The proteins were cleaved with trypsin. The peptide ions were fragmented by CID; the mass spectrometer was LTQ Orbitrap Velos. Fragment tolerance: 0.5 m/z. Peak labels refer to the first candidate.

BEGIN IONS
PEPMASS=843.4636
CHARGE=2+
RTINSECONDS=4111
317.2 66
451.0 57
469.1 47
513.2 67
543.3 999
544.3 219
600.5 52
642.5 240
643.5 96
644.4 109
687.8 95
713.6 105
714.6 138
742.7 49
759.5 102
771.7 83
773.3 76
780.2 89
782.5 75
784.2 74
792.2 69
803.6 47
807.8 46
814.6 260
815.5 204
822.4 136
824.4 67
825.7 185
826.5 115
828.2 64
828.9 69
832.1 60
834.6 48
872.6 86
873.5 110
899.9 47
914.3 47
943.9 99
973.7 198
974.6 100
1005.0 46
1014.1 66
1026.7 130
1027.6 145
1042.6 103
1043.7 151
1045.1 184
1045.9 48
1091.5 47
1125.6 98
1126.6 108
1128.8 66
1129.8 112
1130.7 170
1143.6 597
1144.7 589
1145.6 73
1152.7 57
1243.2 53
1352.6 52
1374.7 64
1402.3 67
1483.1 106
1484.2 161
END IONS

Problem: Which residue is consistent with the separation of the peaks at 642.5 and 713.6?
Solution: A difference of 71.1 is observed; it matches alanine (A), residue mass 71.0.

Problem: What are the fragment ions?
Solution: 317.2 -> y3, 543.3 -> y5, 642.5 -> y6, 713.6 -> y7, 814.6 -> y8, 1042.6 -> y10, 1129.8 -> y11, 687.8 -> y13++, 644.4 -> b6, 759.5 -> b7, 872.6 -> b8, 973.7 -> b9, 1143.6 -> b11, 1483.1 -> b14, 1026.7 -> b10-H2O, 1027.6 -> b10-NH3, 1125.6 -> b11-H2O, 1126.6 -> b11-NH3, 834.6 -> prec-H2O++, 544.3 -> y5 iso1, 643.5 -> y6 iso1, 974.6 -> b9 iso1

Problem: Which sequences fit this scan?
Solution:
* AIQMISDITAVPEIGK (prob. 99%)

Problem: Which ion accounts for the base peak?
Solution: Identity of m/z 543.3: y5 - the last 5 residues (PEIGK), charge 1+.